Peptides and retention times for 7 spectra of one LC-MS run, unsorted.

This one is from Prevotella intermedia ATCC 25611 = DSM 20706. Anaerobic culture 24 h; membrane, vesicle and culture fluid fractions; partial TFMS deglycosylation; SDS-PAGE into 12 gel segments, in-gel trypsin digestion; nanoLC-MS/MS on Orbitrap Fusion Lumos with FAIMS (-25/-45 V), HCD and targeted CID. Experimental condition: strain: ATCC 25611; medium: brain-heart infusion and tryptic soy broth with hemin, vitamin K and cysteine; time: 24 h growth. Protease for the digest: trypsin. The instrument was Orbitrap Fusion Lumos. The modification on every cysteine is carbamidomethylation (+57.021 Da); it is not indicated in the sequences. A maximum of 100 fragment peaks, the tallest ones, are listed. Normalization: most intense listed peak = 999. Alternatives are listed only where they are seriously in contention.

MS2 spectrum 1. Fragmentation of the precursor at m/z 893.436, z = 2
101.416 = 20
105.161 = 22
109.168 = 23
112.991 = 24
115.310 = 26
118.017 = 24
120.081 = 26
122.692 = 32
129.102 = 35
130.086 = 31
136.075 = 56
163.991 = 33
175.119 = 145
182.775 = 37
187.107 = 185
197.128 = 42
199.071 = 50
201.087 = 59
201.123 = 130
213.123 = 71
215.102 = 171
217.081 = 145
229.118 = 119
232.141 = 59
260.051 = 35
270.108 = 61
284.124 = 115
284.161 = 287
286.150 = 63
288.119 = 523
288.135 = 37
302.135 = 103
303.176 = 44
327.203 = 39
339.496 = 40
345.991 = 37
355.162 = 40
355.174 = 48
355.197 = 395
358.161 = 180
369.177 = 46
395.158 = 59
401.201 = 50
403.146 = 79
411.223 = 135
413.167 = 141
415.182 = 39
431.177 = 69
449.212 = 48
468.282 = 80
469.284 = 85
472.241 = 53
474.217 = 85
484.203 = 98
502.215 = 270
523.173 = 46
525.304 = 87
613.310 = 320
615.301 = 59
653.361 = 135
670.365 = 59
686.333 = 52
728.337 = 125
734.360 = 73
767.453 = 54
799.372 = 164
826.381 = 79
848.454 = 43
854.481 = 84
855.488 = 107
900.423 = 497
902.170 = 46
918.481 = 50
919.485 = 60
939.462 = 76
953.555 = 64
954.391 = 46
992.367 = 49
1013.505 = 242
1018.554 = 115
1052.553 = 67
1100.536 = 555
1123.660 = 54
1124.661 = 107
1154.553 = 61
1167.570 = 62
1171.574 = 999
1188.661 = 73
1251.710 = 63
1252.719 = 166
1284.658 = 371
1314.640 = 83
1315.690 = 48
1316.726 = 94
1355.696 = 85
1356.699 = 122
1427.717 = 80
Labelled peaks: 120.081 is immonium F, 136.075 is immonium Y, 175.119 is y1, 187.107 is a2, 199.071 is SE-H2O internal, 201.087 is EA internal, 201.123 is SI internal, 215.102 is b2, 217.081 is SE internal, 270.108 is SEA-H2O internal, 284.124 is b3-H2O, 286.150 is y2-NH3, 288.119 is SEA internal, 302.135 is b3, 303.176 is y2, 401.201 is SEAI internal, 413.167 is b4-H2O, 431.177 is b4, 449.212 is y3-NH3, 474.217 is a5, 484.203 is b5-H2O, 502.215 is b5, 613.310 is y4, 615.301 is b6, 686.333 is b7, 728.337 is y5, 734.360 is y13-NH3++, 799.372 is y6, 900.423 is y7, 1013.505 is y8, 1100.536 is y9, 1154.553 is y10-NH3, 1171.574 is y10, 1284.658 is y11, 1355.696 is y12, 1356.699 is y12 iso1
Peptide call: DVSEAIASITADFYQR, almost certain
RT (min): 59.1

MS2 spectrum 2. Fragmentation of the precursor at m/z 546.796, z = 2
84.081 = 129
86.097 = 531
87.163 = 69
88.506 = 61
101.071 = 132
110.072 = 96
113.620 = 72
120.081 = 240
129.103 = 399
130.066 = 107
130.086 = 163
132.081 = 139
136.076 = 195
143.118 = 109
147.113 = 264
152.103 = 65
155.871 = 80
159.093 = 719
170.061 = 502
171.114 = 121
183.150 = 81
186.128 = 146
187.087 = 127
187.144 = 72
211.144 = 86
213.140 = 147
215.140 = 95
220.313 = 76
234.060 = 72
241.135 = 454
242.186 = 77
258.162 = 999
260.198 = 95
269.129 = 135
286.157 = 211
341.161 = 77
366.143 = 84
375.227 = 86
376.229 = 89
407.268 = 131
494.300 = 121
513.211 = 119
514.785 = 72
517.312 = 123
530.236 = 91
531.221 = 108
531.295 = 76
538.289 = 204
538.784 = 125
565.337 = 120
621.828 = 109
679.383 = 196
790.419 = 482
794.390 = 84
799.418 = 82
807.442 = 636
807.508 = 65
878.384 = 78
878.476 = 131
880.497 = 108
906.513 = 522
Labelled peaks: 84.081 is immonium K-NH3, 86.097 is immonium L/I, 101.071 is immonium Q, 120.081 is immonium F, 129.103 is y1-H2O, 130.086 is y1-NH3, 147.113 is y1, 159.093 is immonium W, 242.186 is y2-H2O, 258.162 is a2, 260.198 is y2, 286.157 is b2, 407.268 is y3, 494.300 is y4, 538.289 is parent-NH3++, 565.337 is y5, 679.383 is y6, 790.419 is y7-NH3, 807.442 is y7, 906.513 is y8
Peptide call: WVQNASFLK, almost certain
RT (min): 34.9

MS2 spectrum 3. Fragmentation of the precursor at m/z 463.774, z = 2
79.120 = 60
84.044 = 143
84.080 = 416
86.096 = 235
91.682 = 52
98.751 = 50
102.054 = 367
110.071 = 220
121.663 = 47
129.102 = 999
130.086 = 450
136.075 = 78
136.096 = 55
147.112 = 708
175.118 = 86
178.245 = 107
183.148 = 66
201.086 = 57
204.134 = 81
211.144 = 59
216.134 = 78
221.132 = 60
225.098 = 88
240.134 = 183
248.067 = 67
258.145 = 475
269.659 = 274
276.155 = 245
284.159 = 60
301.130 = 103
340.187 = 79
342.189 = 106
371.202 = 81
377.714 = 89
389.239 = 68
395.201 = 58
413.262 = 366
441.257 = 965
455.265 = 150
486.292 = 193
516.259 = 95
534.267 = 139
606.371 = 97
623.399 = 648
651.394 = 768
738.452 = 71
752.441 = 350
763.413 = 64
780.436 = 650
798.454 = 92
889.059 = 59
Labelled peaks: 84.044 is immonium E-H2O, 84.080 is immonium K-NH3, 86.096 is immonium L/I, 102.054 is immonium E, 129.102 is y1-H2O, 130.086 is y1-NH3, 147.112 is y1, 183.148 is PL-CO internal, 211.144 is PL internal, 221.132 is b4++, 258.145 is y2-H2O, 269.659 is b5++, 276.155 is y2, 340.187 is PLE internal, 342.189 is b3, 389.239 is y3, 413.262 is a4, 441.257 is b4, 455.265 is parent-NH3++, 486.292 is y4, 623.399 is a6, 651.394 is b6, 752.441 is a7, 763.413 is b7-NH3, 780.436 is b7
Peptide call: RANVPLEK, almost certain
RT (min): 20.7

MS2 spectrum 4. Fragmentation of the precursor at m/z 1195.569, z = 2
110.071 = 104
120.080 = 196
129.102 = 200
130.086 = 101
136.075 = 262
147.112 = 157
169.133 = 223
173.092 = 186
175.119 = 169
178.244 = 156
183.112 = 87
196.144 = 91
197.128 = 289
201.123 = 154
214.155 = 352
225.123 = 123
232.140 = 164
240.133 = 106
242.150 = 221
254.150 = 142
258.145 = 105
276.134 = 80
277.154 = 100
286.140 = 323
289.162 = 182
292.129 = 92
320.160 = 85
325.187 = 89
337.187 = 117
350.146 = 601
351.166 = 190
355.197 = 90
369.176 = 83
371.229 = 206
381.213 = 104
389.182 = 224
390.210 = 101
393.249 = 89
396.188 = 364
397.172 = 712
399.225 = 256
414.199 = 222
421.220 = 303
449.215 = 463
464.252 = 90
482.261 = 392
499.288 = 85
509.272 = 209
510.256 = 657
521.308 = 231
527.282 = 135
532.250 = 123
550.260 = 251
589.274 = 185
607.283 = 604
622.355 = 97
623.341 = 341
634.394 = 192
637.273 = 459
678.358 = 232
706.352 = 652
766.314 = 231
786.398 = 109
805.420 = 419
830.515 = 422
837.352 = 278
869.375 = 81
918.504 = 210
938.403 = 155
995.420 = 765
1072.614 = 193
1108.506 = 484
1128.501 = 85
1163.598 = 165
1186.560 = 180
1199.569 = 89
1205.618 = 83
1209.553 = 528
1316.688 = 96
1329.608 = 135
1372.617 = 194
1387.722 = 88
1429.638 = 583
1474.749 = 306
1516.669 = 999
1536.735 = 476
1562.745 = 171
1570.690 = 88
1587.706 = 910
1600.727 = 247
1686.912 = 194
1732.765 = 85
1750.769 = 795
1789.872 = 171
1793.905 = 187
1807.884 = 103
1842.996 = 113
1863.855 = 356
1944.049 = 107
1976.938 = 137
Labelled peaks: 136.075 is immonium Y, 173.092 is TA internal, 175.119 is y1, 214.155 is a2, 225.123 is b2-NH3, 232.140 is y2, 242.150 is b2, 277.154 is LY internal, 286.140 is IGD internal, 289.162 is y3, 390.210 is y4, 396.188 is b4-H2O, 397.172 is b4-NH3, 399.225 is IGDL internal, 414.199 is b4, 499.288 is a5, 509.272 is b5-H2O, 510.256 is b5-NH3, 527.282 is b5, 622.355 is b6-H2O, 623.341 is b6-NH3, 637.273 is y6, 766.314 is y7, 786.398 is b7-NH3, 837.352 is y8, 938.403 is y9, 995.420 is y10, 1108.506 is y11, 1186.560 is parent-H2O++, 1209.553 is y12, 1372.617 is y13, 1429.638 is y14, 1516.669 is y15, 1570.690 is y16-NH3, 1587.706 is y16, 1732.765 is y17-H2O, 1750.769 is y17, 1863.855 is y18, 1976.938 is y19
Peptide call: QIGDLLYASGYTLGTAESCTGGR, almost certain
RT (min): 49.2

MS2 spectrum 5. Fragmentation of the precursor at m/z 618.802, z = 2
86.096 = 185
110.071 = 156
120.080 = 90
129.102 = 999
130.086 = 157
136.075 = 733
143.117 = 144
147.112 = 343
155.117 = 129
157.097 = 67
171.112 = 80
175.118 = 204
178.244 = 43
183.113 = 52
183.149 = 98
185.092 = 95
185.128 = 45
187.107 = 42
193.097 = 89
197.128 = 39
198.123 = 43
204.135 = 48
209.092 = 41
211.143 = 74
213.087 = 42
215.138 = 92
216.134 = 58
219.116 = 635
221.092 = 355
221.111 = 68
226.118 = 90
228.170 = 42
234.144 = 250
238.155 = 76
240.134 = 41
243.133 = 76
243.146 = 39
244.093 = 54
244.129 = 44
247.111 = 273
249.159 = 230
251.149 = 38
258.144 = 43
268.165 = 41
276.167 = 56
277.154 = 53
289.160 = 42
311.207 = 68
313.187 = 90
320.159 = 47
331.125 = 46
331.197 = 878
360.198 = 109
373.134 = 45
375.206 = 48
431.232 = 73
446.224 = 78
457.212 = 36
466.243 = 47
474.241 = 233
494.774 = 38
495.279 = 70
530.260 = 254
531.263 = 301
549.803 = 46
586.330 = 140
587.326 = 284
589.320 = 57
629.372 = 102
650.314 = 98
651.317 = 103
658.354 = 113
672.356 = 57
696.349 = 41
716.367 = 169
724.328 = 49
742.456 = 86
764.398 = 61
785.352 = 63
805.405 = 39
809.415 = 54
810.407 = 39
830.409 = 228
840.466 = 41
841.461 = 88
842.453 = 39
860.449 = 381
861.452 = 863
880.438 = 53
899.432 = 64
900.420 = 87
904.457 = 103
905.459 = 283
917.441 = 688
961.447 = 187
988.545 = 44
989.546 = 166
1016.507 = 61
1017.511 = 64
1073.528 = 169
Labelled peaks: 86.096 is immonium L/I, 136.075 is immonium Y, 175.118 is y1, 193.097 is a2, 221.092 is b2, 226.118 is GVS-H2O internal, 244.129 is GVS internal, 289.160 is y2, 320.159 is b3, 331.125 is SNE internal, 360.198 is y3, 457.212 is y4-NH3, 474.241 is y4, 587.326 is y5, 716.367 is y6, 830.409 is y7, 899.432 is y8-H2O, 900.420 is y8-NH3, 917.441 is y8, 1016.507 is y9, 1017.511 is y9 iso1, 1073.528 is y10
Peptide call: YGVSNELNANR, almost certain
Likely also present: M[Oxidation]VKPIGFDPSK, 2+, precursor 617.83. Ions: 147.112 is y1, 234.144 is y2, 247.111 is b2, 331.197 is y3, 375.206 is b3, 446.224 is y4, 650.314 is y6, 860.449 is y8, 904.457 is b8, 988.545 is y9
RT (min): 26.8

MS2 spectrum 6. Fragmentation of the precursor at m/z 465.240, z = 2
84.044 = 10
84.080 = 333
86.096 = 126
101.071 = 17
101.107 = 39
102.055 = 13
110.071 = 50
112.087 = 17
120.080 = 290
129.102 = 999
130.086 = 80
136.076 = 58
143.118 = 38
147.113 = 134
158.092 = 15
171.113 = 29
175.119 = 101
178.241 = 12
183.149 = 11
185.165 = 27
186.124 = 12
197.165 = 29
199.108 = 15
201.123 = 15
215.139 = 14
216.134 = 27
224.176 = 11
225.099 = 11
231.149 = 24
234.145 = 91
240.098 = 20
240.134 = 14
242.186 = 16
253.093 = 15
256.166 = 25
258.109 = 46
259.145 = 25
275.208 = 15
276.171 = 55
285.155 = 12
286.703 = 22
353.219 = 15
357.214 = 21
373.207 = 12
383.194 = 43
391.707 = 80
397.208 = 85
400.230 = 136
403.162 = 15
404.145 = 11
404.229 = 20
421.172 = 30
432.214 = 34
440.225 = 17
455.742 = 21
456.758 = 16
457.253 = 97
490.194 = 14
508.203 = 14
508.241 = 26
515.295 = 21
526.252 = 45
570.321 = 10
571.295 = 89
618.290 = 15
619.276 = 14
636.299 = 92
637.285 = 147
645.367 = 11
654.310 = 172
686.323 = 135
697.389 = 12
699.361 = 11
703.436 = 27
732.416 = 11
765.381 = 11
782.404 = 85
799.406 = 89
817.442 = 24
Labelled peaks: 84.044 is immonium E-H2O, 84.080 is immonium K-NH3, 101.071 is immonium Q, 101.107 is immonium K, 102.055 is immonium E, 120.080 is immonium F, 129.102 is y1-H2O, 130.086 is y1-NH3, 136.076 is immonium Y, 147.113 is y1, 216.134 is y2-H2O, 234.145 is y2, 259.145 is b2-NH3, 276.171 is b2, 383.194 is y6-NH3++, 391.707 is y6++, 397.208 is y3, 403.162 is QEY-H2O internal, 404.229 is b3, 421.172 is QEY internal, 508.203 is QEYS internal, 508.241 is y4-H2O, 526.252 is y4, 636.299 is y5-H2O, 637.285 is y5-NH3, 654.310 is y5, 765.381 is y6-NH3, 782.404 is y6
Peptide call: FKQEYSK, almost certain
Likely also present: KLDNPANR, 2+, precursor 464.25. Ions: 175.119 is y1, 242.186 is b2, 357.214 is b3, 457.253 is y4, 571.295 is y5, 686.323 is y6, 799.406 is y7
RT (min): 18.0

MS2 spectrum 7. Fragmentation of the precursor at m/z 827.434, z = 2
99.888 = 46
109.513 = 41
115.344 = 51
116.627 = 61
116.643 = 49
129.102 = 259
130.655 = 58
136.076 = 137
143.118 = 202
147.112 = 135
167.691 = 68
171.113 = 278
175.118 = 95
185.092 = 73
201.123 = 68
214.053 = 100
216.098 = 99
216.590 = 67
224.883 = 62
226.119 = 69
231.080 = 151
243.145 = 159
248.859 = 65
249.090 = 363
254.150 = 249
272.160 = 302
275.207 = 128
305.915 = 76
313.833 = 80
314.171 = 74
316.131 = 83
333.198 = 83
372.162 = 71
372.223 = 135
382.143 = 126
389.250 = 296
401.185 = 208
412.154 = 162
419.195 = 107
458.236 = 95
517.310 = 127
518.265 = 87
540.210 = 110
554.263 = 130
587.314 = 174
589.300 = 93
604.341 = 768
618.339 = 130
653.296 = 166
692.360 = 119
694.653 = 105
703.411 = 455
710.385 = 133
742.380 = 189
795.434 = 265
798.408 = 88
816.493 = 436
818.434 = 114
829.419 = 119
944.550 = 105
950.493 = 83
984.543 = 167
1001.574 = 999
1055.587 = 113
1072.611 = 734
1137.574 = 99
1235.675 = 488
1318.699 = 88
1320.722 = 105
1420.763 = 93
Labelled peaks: 129.102 is y1-H2O, 136.076 is immonium Y, 143.118 is a2, 147.112 is y1, 171.113 is b2, 216.098 is SQ internal, 231.080 is TM[Oxidation]-H2O internal, 243.145 is NK internal, 249.090 is TM[Oxidation] internal, 254.150 is b3-H2O, 272.160 is b3, 275.207 is y2, 372.223 is y3-NH3, 382.143 is M[Oxidation]YA internal, 389.250 is y3, 401.185 is b4-H2O, 412.154 is TM[Oxidation]Y internal, 419.195 is b4, 458.236 is SQNK internal, 517.310 is y4, 587.314 is y5-NH3, 589.300 is b6-CH4SO, 604.341 is y5, 618.339 is y11++, 653.296 is b6, 703.411 is y6, 710.385 is y13-CH4SO++, 742.380 is y13++, 795.434 is parent-CH4SO++, 816.493 is y7, 818.434 is parent-H2O++, 944.550 is y8, 984.543 is y9-NH3, 1001.574 is y9, 1055.587 is y10-NH3, 1072.611 is y10, 1235.675 is y11
Peptide call: GITM[Oxidation]YAGQLVSQNKK, almost certain
RT (min): 30.3